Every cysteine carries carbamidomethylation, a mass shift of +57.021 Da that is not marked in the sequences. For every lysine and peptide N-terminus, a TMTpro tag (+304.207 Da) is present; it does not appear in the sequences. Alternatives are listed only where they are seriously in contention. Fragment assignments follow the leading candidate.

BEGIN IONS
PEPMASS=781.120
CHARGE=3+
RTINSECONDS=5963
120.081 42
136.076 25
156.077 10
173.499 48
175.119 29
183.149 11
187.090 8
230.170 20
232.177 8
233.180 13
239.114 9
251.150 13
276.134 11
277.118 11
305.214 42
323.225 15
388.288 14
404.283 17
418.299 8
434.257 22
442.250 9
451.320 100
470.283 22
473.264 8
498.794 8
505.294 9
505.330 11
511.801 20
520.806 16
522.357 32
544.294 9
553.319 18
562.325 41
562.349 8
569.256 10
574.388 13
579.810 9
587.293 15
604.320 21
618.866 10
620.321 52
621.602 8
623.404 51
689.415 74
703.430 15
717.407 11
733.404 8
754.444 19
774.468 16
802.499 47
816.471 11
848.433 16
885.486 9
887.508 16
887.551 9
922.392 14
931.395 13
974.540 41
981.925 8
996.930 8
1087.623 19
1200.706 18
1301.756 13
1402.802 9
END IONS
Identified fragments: {"y1 +R": 175.119, "y5": 604.320, "y6 +I": 717.407, "y7 +V": 816.471, "y8 +A": 887.508, "y9 +S": 974.540, "y10 +L": 1087.623, "y11 +L": 1200.706, "y12 +T": 1301.756, "y13 +T": 1402.802, "b1 +V": 404.283, "b3 +LG": 574.388, "b4 +D": 689.415, "b5 +I": 802.499, "b6++ +H": 470.283, "b7++ +T": 520.806, "y5-NH3": 587.293, "b7-H2O++": 511.801, "b8-H2O++": 562.325, "b9-H2O++": 618.866, "b12-H2O++": 754.444, "HT internal": 239.114, "IH internal": 251.150, "imm F": 120.081, "tag ion": 305.214}
Ranked matches:
#1 VLGDIHTTLLSAVIPNAFR | 99%
PTMs: only the fixed ones
Calculated monoisotopic mass: 2340.3490 Da
Explained intensity: 46%
Cleavages seen: 14 of 18
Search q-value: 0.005
From protein: Ganglioside-induced differentiation-associated protein 1-like 1 (Gdap1l1, B4F774)
Observed mass: 2340.338 Da
Residues whose order the peaks leave open: L2-G3, P15-F18

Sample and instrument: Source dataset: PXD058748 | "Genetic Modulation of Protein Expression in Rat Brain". The specimen is from Rattus norvegicus. Sample details: material: whole brain. The protease here was trypsin. Spectra from Orbitrap Fusion, fragmentation method HCD.